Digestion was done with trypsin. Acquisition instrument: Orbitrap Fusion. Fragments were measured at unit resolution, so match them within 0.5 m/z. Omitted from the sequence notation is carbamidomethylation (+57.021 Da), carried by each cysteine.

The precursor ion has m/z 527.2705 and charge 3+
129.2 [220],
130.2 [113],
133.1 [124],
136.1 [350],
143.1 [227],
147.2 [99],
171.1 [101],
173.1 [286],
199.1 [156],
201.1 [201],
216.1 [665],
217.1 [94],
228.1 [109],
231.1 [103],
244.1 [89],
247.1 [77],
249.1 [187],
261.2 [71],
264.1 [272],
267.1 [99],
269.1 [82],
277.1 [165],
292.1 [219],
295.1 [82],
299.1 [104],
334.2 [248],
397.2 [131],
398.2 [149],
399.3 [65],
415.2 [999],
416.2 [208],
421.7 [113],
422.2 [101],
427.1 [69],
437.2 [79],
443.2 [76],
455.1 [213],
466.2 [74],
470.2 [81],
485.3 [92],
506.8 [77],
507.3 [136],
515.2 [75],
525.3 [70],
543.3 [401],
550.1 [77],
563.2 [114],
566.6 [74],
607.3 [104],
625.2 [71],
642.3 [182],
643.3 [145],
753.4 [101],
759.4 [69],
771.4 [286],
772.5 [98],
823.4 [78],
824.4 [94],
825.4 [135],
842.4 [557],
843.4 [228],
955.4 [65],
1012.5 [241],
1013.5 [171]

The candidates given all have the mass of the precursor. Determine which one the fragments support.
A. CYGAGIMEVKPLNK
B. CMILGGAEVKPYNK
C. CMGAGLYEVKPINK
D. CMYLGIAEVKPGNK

Option: D; peptide: CMYLGIAEVKPGNK. Compare the matched b and y ions: 3 for A, 3 for B, 4 for C and 15 for D.

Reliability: 99%
Matched peaks: 133.1 = a1 | 136.1 = imm Y | 147.2 = y1 | 244.1 = y2-NH3 | 261.2 = y2 | 264.1 = a2 | 292.1 = b2 | 397.2 = y4-H2O | 415.2 = y4 | 416.2 = y4 iso1 | 421.7 = y8++ | 427.1 = a3 | 437.2 = b3-H2O | 455.1 = b3 | 506.8 = y10++ | 525.3 = y5-H2O | 543.3 = y5 | 550.1 = b4-H2O | 563.2 = y11++ | 607.3 = b5-H2O | 625.2 = b5 | 642.3 = y6 | 753.4 = y7-H2O | 771.4 = y7 | 772.5 = y7 iso1 | 824.4 = y8-H2O | 825.4 = y8-NH3 | 842.4 = y8 | 843.4 = y8 iso1 | 955.4 = y9 | 1012.5 = y10 | 1013.5 = y10 iso1